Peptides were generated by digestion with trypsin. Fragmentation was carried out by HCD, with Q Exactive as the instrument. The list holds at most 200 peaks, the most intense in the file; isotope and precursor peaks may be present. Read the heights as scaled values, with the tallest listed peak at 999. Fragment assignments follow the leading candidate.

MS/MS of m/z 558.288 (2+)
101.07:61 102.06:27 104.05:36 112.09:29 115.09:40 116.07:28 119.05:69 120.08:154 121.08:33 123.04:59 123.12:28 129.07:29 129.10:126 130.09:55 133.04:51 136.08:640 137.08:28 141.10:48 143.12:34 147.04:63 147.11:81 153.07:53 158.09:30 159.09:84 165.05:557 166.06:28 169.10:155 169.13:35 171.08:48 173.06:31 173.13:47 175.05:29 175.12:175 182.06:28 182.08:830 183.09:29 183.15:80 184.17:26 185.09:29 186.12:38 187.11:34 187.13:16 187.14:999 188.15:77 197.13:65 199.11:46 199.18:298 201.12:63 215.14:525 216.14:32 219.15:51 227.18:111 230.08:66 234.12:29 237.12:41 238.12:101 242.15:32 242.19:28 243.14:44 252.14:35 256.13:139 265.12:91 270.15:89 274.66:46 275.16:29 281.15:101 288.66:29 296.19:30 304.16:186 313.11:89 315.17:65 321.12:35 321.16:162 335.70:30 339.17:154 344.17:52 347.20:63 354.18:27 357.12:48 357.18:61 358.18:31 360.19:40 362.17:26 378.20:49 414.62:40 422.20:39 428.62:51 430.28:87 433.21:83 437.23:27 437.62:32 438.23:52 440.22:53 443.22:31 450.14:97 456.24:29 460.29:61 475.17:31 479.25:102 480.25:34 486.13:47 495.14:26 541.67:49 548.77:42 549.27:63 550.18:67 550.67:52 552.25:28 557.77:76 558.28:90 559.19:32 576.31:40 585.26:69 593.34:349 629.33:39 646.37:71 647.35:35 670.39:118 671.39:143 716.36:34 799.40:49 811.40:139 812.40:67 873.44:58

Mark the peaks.
mz,ion
182.08,y1
281.15,y2
215.14,b2
378.20,b3
479.25,b4
576.31,b5
647.35,b6
197.13,b2-18
360.19,b3-18
629.33,b6-18
716.36,b7-18
187.14,a2
549.27,precursor-18(2+)
238.12,PAS-18 internal
252.14,TPA-18 internal
256.13,PAS internal
270.15,TPA internal
357.18,TPAS internal
433.21,YTPA internal
456.24,PASTV internal
136.08,imm. Y
137.08,imm. Y isotope
183.09,y1 isotope
188.15,a2 isotope
216.14,b2 isotope
358.18,TPAS internal isotope
480.25,b4 isotope

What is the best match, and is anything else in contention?
TIYTPASTVY (prob. 90%)

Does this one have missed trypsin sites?
The peptide contains none.

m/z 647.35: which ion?
That peak, m/z 647.35, is b6: the first 6 residues (TIYTPA), charge 1+.